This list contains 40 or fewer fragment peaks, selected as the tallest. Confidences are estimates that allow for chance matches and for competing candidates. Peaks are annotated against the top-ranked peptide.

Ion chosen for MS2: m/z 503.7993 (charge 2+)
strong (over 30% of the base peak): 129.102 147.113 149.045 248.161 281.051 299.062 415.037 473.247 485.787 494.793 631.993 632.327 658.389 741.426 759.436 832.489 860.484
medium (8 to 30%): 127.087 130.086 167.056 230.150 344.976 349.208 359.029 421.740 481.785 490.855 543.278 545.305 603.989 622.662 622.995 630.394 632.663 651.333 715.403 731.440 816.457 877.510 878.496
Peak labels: y1-H2O at 129.102 | y1-NH3 at 130.086 | y1 at 147.113 | y2-H2O at 230.150 | y2 at 248.161 | y3 at 349.208 | b8-H2O++ at 421.740 | precursor-H2O++ at 494.793 | b5 at 545.305 | a6 at 630.394 | b6 at 658.389 | a7 at 731.440 | b7-H2O at 741.426 | b7 at 759.436 | a8 at 832.489 | b8 at 860.484
Top candidate: RLTSSLTTK
Probability correct: 0.99
Modifications: none
Calculated mass: 1005.5819 Da
Error: +2.2 ppm
Intensity explained: 54%
Organism: Homo sapiens
Precursor neutral mass: 1005.584 Da

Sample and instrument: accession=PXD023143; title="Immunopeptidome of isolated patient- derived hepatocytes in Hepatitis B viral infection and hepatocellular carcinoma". The sample is from Homo sapiens. Recorded for this sample: extract: HLA-I bound peptides (immunoprecipitation). The analysis was done without digesting the sample with a protease. MS/MS on Orbitrap Fusion Lumos, fragmentation by HCD.